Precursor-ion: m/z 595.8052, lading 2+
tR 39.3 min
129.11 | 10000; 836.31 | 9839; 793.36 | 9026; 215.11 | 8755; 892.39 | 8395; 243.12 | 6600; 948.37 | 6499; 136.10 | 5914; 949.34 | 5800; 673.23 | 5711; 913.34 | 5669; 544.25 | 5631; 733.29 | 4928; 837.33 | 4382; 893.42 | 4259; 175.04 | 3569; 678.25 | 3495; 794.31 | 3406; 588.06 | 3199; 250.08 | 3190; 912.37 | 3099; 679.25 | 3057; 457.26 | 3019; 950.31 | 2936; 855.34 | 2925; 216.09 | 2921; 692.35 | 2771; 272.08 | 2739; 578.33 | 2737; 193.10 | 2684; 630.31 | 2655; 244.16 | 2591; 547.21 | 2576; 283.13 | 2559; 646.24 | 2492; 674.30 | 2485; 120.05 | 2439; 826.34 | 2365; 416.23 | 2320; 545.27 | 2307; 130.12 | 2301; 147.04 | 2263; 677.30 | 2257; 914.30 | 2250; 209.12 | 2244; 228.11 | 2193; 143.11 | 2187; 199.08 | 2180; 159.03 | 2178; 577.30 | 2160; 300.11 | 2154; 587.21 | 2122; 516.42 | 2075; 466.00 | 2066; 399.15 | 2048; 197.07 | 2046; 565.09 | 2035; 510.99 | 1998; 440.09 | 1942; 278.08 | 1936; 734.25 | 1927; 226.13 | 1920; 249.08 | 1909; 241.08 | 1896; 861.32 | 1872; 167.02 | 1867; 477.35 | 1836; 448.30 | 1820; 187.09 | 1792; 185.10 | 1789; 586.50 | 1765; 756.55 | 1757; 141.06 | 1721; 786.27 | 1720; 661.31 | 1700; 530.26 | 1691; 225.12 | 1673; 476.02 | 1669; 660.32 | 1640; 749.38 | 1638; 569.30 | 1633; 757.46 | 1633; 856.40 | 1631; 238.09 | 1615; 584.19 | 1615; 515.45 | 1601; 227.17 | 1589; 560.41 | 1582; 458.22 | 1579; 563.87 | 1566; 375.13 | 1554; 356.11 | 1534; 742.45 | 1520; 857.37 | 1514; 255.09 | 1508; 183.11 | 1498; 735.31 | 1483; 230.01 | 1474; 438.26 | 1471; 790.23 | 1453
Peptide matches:
1. ELSQSVD(cam)SLR | uncertain
Measured neutral mass: 1189.596 Da
Ion assignments:
- 215.11: a_2
- 243.12: b_2
- 948.37: y_8
- 733.29: y_6
- 175.04: y_1
- 547.21: y_4
- 646.24: y_5
- 440.09: b_4-H2O
- 734.25: y_6 13C
- 861.32: y_7
- 225.12: b_2-H2O
- 375.13: y_3

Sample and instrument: The material is from Exaiptasia diaphana. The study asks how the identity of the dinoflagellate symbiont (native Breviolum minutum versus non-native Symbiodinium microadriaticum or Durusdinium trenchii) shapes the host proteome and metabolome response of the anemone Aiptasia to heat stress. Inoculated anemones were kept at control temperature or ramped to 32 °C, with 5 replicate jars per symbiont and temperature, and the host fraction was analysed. Recorded for this sample: material: host tissue fraction (symbionts removed). Digestion: trypsin. Recorded with HCD fragmentation (instrument: Orbitrap Fusion Lumos). Fragment m/z values are accurate only to about 0.5.